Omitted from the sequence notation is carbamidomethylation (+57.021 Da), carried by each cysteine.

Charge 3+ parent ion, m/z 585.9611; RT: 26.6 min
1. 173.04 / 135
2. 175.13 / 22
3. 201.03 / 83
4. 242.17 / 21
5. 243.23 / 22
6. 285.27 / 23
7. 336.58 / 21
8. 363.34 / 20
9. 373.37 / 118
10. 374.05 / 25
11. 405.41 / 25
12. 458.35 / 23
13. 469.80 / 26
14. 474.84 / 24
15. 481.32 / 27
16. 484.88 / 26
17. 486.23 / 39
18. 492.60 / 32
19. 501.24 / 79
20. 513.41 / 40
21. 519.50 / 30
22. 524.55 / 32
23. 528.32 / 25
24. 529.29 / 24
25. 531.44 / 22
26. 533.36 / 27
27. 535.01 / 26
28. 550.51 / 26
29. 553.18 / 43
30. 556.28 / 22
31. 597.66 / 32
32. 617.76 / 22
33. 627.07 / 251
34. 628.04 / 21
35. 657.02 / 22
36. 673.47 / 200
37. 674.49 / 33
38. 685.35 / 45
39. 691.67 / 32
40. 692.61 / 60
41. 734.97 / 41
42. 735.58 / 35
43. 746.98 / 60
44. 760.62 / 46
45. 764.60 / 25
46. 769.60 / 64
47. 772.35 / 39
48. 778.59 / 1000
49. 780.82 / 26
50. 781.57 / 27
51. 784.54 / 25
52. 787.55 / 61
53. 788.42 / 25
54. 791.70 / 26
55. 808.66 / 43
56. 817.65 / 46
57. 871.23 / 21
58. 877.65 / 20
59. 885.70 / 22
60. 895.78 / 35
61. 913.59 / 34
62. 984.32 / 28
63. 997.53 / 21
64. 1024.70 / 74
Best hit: SLSSEPHM(ox)VVTAQPTR, probability 99%
Theoretical neutral mass: 1754.8621 Da
Mass error: -0.4 ppm
Backbone bonds with an ion: 8 of 15
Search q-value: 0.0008
Source protein: Actin like 9 (ACTL9, A0A4X1VLN3)
Organism: Sus scrofa
Order taken from the database: S1-L2, S4-E5, P6-V9, T11-A12, P14-T15
Marked peaks: 173.04 (a2), 175.13 (y1), 201.03 (b2), 373.37 (y3), 486.23 (b5-H2O), 501.24 (y4), 627.07 (y11++), 673.47 (y6), 674.49 (y6 isotope), 734.97 (y13++), 772.35 (y7), 778.59 (y14++), 984.32 (b9)

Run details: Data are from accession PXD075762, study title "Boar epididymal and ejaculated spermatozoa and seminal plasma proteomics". The sample analysed here came from Sus scrofa domesticus. Conditions of this sample: strain: Pietrain; material: epididymal spermatozoa; health: mature fertile; fraction: gel band 19; extract: SDS extraction, SDS-PAGE in-gel tryptic digest. The digestion used trypsin. Measured on LTQ Orbitrap Velos (CID). Fragment tolerance: 0.5 m/z.